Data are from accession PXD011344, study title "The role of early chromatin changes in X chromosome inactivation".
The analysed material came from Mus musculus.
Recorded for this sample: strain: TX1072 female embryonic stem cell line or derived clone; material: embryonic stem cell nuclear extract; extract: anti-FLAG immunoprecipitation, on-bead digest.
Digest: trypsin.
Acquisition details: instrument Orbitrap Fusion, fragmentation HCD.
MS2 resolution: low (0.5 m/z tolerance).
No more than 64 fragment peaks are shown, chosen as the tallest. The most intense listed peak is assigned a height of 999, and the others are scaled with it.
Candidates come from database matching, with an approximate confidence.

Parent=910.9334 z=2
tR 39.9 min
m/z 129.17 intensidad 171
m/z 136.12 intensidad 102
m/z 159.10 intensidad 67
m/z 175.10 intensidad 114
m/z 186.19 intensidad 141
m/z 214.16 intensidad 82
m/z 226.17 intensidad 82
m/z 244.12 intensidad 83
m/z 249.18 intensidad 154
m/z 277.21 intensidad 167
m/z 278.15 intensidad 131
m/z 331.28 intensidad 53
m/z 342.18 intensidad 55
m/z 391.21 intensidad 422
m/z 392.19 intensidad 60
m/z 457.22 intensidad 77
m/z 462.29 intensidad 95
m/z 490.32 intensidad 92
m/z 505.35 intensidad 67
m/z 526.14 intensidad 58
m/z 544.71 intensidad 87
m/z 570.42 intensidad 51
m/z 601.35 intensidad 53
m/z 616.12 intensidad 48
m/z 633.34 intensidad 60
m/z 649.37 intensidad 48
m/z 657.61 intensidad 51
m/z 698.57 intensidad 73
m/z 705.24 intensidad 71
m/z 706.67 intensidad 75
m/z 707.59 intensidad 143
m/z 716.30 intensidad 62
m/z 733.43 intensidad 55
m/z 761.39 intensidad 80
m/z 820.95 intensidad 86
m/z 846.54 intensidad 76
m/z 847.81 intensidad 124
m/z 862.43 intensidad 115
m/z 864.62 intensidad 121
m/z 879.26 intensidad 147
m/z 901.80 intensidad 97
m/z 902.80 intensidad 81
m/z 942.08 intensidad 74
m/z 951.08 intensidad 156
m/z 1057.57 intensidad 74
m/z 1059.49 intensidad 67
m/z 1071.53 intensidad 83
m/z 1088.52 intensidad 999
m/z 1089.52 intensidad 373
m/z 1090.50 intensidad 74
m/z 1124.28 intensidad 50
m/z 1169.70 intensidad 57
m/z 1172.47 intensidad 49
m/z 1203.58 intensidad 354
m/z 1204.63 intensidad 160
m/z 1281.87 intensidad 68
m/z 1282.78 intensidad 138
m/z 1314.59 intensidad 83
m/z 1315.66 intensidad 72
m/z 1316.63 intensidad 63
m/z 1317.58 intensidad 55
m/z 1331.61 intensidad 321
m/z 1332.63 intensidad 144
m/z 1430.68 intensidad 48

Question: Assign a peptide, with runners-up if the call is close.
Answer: LYNVQDPETQQNLCR, probability 0.95

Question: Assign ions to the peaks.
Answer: immonium Y at 136.12; y(1) at 175.10; a(2) at 249.18; b(2) at 277.21; y(2) at 278.15; y(3) or b(3) at 391.21; a(4) at 462.29; b(4) at 490.32; y(4) at 505.35; y(9)^2 at 544.71; b(5)-17 at 601.35; y(5) at 633.34; a(6) at 705.24; b(6)-17 at 716.30; b(6) at 733.43; y(6) at 761.39; y(7) at 862.43; precursor-18^2 at 901.80; y(9)-17 at 1071.53; y(9) at 1088.52; y(9)+i at 1089.52; y(10) at 1203.58; y(10)+i at 1204.63; y(11)-17 at 1314.59; y(11)-17+i at 1315.66; b(11) at 1316.63; b(11)+i at 1317.58; y(11) at 1331.61; y(11)+i at 1332.63

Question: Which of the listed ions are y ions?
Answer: y1, y2, y4, y5, y6, y7, y9, y10 and y11.

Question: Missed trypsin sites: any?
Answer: No missed sites.